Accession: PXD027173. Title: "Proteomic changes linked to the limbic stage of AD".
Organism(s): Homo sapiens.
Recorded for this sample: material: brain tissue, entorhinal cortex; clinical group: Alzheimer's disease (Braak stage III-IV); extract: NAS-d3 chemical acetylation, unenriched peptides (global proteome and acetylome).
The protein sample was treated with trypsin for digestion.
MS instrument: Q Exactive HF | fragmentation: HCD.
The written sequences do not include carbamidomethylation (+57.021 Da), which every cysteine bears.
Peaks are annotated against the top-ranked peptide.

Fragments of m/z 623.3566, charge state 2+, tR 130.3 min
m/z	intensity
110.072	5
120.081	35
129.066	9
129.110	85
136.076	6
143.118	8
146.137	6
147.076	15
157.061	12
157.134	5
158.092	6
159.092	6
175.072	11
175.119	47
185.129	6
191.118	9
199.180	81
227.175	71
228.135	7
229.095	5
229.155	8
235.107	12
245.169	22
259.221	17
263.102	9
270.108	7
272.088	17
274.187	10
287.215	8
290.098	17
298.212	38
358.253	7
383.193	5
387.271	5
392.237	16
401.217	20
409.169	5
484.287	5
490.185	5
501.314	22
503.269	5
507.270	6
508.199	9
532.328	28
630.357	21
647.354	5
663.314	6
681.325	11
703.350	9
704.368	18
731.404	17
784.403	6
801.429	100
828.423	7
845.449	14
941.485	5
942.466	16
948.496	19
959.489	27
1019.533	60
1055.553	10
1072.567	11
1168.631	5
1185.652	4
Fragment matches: Imm-F (120.08), int IA-CO (157.13), y1-NH3+ (158.09), y1+ (175.12), int IA (185.13), a2+ (199.18), b2+ (227.18), int PGD (270.11), b3+ (298.21), int PGDI (383.19), y7++ (401.22), y4+ (532.33), y5+ (647.35), y7-NH3+ (784.40), y7+ (801.43), y8+ (948.50), y9+ (1019.53)
Best match: LIAFPGDILMR
Estimated probability: 99%
Modifications: none
Chemical formula: C58H96N14O14S
Intensity explained: 48%
Backbone bonds with an ion: 6 of 10
Source protein: Excitatory amino acid transporter 2 (SLC1A2, P43004)
Species: Homo sapiens
Observed mass: 1244.699 Da
Order not shown by the fragments: P5-G6, I8-M10